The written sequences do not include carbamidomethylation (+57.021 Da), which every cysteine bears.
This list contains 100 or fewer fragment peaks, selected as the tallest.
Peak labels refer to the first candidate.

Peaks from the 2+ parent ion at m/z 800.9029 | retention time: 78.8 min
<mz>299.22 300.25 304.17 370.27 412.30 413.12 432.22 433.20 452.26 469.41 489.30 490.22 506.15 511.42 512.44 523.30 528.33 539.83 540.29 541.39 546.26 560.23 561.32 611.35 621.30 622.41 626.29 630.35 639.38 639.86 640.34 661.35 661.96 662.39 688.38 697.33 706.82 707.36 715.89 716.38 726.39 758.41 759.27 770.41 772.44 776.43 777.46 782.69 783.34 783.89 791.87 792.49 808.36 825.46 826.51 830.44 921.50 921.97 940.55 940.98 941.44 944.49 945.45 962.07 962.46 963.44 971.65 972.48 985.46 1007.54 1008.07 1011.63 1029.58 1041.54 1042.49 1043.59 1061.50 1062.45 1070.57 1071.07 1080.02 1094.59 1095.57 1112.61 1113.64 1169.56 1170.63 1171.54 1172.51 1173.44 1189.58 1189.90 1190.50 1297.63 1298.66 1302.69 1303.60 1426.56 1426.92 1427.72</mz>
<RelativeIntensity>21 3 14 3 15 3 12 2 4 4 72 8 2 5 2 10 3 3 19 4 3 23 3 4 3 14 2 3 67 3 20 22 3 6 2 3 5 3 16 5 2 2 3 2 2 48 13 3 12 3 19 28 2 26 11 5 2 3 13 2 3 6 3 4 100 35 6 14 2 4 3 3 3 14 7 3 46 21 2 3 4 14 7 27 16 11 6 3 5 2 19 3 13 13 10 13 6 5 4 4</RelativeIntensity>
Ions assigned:
- 299.22: b3
- 304.17: y2
- 412.30: b4
- 413.12: b4 iso1
- 432.22: y3
- 433.20: y3 iso1
- 489.30: y4
- 490.22: y4 iso1
- 523.30: b5-NH3
- 540.29: b5
- 541.39: b5 iso1
- 560.23: y5
- 561.32: y5 iso1
- 611.35: a6
- 621.30: b6-H2O
- 622.41: b6-NH3
- 639.38: b6
- 661.35: y6
- 715.89: y12^2
- 758.41: y7-H2O
- 776.43: y7
- 777.46: y7 iso1
- 791.87: precursor-H2O^2
- 808.36: b7-NH3
- 825.46: b7
- 826.51: b7 iso1
- 940.55: b8
- 944.49: y8-H2O
- 962.46: y8
- 963.44: y8 iso1
- 1041.54: b9
- 1042.49: b9 iso1
- 1061.50: y9
- 1062.45: y9 iso1
- 1094.59: b10-H2O
- 1112.61: b10
- 1113.64: b10 iso1
- 1169.56: b11
- 1170.63: b11 iso1
- 1172.51: y10-NH3
- 1173.44: y10-NH3 iso1
- 1189.58: y10
- 1297.63: b12
- 1298.66: b12 iso1
- 1302.69: y11
- 1303.60: y11 iso1
Proposed sequence: AVQLQVWDTAGQER
How sure: 0.99
Modified residues: none
Elemental formula: C69H109N21O23
Precursor error: -5.8 ppm
Bonds covered: 11 of 13
Protein match: Attractin/MKLN-like beta-propeller domain-containing protein (AB1Y20_010419, A0AB34IQQ6)
Taxon: Prymnesium parvum
Precursor neutral mass: 1599.791 Da
Residues whose order the peaks leave open: A1-V2, E13-R14

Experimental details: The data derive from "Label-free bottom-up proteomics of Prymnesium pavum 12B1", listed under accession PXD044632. Sample species: Prymnesium parvum. Proteins were proteolysed with trypsin. The measurements used Orbitrap Fusion as the mass spectrometer and CID for fragmentation. Fragment tolerance: 0.5 m/z.